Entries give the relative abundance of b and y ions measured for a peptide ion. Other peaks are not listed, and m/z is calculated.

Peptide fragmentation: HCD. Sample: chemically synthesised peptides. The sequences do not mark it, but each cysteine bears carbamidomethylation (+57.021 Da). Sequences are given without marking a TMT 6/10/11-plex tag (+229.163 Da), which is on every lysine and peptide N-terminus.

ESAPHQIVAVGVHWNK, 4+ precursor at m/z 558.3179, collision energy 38
1) 359.213 500 "b1"
2) 376.200 3701 "b5++"
3) 376.276 2300 "y1"
4) 407.232 3201 "y4++"
5) 440.230 10000 "b6++"
6) 446.245 1400 "b2"
7) 456.766 200 "y5++"
8) 485.277 800 "y6++"
9) 490.319 6299 "y2"
10) 496.772 4199 "b7++"
11) 517.282 9800 "b3"
12) 518.958 100 "b13+++"
13) 534.811 900 "y7++"
14) 546.306 3301 "b8++"
15) 570.330 1600 "y8++"
16) 581.825 2500 "b9++"
17) 614.335 2100 "b4"
18) 619.864 1500 "y9++"
19) 631.359 500 "b10++"
20) 659.869 1100 "b11++"
21) 676.398 7598 "y3"
22) 709.404 100 "b12++"
23) 740.435 200 "y11++"
24) 751.394 2000 "b5"
25) 813.457 1801 "y4"
26) 879.452 100 "b6"
27) 912.525 200 "y5"
28) 969.547 900 "y6"
29) 1068.615 300 "y7"
30) 1139.652 300 "y8"
31) 1238.721 100 "y9"

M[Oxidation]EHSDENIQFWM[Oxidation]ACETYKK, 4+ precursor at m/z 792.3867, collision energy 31
1) 322.157 306 "b3++"
2) 365.673 306 "b4++"
3) 367.270 204 "y2++"
4) 376.276 1224 "y1"
5) 423.187 1224 "b5++"
6) 448.802 306 "y3++"
7) 487.708 1735 "b6++"
8) 499.326 919 "y4++"
9) 502.268 204 "y8+++"
10) 544.729 10000 "b7++"
11) 563.847 1021 "y5++"
12) 564.295 306 "y9+++"
13) 601.271 4490 "b8++"
14) 613.318 306 "y10+++"
15) 643.863 2754 "y6++"
16) 665.301 4795 "b9++"
17) 679.381 5410 "y7++"
18) 730.339 1122 "b4"
19) 733.534 204 "y2"
20) 738.835 2449 "b10++"
21) 752.899 4285 "y8++"
22) 831.875 306 "b11++"
23) 845.938 5815 "y9++"
24) 905.392 510 "b12++"
25) 919.473 5918 "y10++"
26) 983.502 4795 "y11++"
27) 997.645 204 "y4"
28) 1040.044 510 "y12++"
29) 1088.452 1122 "b7"
30) 1201.536 1122 "b8"
31) 1286.718 204 "y6"
32) 1329.594 714 "b9"
33) 1476.663 306 "b10"

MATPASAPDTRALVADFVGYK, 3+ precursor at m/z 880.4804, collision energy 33
1) 361.211 889 "b1"
2) 376.276 1111 "y1"
3) 432.248 1111 "b2"
4) 533.295 2444 "b3"
5) 539.339 444 "y2"
6) 596.361 1111 "y3"
7) 664.845 444 "b11++"
8) 695.429 444 "y4"
9) 701.385 222 "b5"
10) 784.954 10000 "y12++"
11) 788.417 444 "b6"
12) 806.440 222 "b14++"
13) 842.497 2222 "y5"
14) 859.455 1111 "b7"
15) 890.993 222 "y14++"
16) 899.472 2444 "b16++"
17) 957.524 444 "y6"
18) 1022.540 222 "b18++"
19) 1028.561 444 "y7"
20) 1054.073 1555 "y18++"
21) 1071.534 2888 "b9"
22) 1104.597 444 "y19++"
23) 1140.115 667 "y20++"

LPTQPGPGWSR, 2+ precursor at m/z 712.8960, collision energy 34
1) 175.119 900 "y1"
2) 262.151 200 "y2"
3) 343.254 10000 "b1"
4) 440.307 200 "b2"
5) 448.230 100 "y3"
6) 541.355 500 "b3"
7) 541.773 400 "y10++"
8) 602.305 400 "y5"
9) 659.326 300 "y6"
10) 669.413 2400 "b4"
11) 756.379 3201 "y7"
12) 823.488 600 "b6"
13) 884.437 400 "y8"
14) 977.562 300 "b8"
15) 985.485 400 "y9"
16) 1082.538 8198 "y10"